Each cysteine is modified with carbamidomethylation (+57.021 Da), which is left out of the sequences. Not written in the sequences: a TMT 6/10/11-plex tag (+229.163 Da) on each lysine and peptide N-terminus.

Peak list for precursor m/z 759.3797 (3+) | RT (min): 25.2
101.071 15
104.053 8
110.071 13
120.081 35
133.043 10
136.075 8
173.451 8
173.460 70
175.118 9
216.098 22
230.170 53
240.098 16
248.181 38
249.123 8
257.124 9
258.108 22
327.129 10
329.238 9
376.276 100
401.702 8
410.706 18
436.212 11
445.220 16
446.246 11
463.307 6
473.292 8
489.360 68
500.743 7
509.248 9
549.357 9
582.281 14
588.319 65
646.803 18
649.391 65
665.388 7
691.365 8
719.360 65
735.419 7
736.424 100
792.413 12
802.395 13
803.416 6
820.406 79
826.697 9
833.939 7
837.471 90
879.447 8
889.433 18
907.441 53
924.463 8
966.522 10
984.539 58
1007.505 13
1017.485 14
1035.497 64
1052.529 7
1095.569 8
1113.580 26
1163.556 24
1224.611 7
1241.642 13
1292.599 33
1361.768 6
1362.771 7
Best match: VGSDMTSQQEFTSCLK [high, 99%]
PTMs: only the fixed ones
Elemental formula: C90[13C]8H160N22[15N]2O33S2
Precursor mass error: -2.5 ppm
Matched intensity: 78%
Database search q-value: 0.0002
From protein: Peroxisomal biogenesis factor 19 (PEX19, P40855)
Location: 115-130
What each peak is:
  101.071 immonium Q
  104.053 immonium M
  120.081 immonium F
  133.043 immonium C(cam)
  216.098 int. SQ
  230.170 cleaved tag
  240.098 int. QE-H2O
  249.123 int. FT
  257.124 int. QQ
  258.108 int. QE
  329.238 b1
  376.276 y1
  473.292 b3
  489.360 y2
  588.319 b4
  649.391 y3
  691.365 a5
  719.360 b5
  736.424 y4
  792.413 a6
  802.395 b6-H2O
  820.406 b6
  837.471 y5
  879.447 a7
  889.433 b7-H2O
  907.441 b7
  966.522 y6-H2O
  984.539 y6
  1007.505 a8
  1017.485 b8-H2O
  1035.497 b8
  1095.569 y7-H2O
  1113.580 y7
  1163.556 b9
  1224.611 y8-NH3
  1241.642 y8
  1292.599 b10

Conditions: Origin (species): Homo sapiens. Sample conditions: material: sperm from semen; clinical group: normal. The peptides result from digestion with trypsin. The instrument in this experiment was Orbitrap Fusion; ions were fragmented by HCD.